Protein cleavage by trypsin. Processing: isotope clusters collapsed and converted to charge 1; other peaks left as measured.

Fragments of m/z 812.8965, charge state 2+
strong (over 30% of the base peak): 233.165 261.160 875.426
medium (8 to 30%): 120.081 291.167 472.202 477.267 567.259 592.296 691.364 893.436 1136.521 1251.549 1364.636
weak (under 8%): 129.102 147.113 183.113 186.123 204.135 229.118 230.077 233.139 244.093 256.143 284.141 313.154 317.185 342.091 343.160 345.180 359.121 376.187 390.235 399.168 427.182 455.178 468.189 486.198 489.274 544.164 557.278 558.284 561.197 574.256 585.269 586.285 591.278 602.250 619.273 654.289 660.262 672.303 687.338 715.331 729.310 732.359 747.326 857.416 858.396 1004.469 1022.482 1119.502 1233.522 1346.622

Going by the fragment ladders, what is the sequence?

The precursor sits at m/z 812.8965 with charge 2+, so the neutral mass is 1623.778 Da.

From a start of water plus a proton (19.018), the y ions read from the C-terminal end:
y1 147.113: +128.095 = K
y2 204.135: +57.022 = G
y3 291.167: +87.032 = S
y4 390.235: +99.068 = V
y5 477.267: +87.032 = S
y6 592.296: +115.029 = D
y7 691.364: +99.068 = V
y? 893.436: +202.072 = a gap that could be A + M, or D + S
y? 1022.482: +129.046 = E
y? 1136.521: +114.039 = N
y? 1251.549: +115.028 = D
y? 1364.636: +113.087 = L/I
Difference between MH+ and the last y ion: 260.15 = a gap that could be F + L/I

Start at 1.007 (a proton) and follow the b series from the N-terminus:
b2 261.160: +260.153 = a gap that could be F + L/I
b4 489.274: +228.114 = a gap that could be D + L/I, or E + V
b6 732.359: +243.085 = a gap that could be D + Q, or E + N, or G + W

The steps fix [260.153]LDNE[202.072]VDSVSGK, where a mass stands for residues that they leave open. Leu and Ile weigh the same, so both are written L.

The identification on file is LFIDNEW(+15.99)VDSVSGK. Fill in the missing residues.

260.153: LF, 260.152 by calculation
202.072: W(+15.99), 202.074 by calculation
Its calculated mass is 1623.778 Da, and the precursor gives 1623.778.

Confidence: 90%
What each peak is:
875.426 y8-H2O
233.165 a2
261.160 b2
1251.549 y11
592.296 y6
1364.636 y12
291.167 y3
120.081 imm. F
893.436 y8
1136.521 y10
472.202 int(IDNE)
691.364 y7
477.267 y5
1022.482 y9
359.121 int(DNE)
1004.469 y9-H2O
732.359 b6
343.160 int(IDN)
390.235 y4
204.135 y2
244.093 int(NE)
230.077 int(DN)
586.285 b5-NH3
489.274 b4
376.187 int(FID)
561.197 int(DNEW(+15.99))
129.102 y1-H2O
715.331 b6-NH3
229.118 int(ID)
1346.622 y12-H2O
147.113 y1
1119.502 y10-NH3
186.123 y2-H2O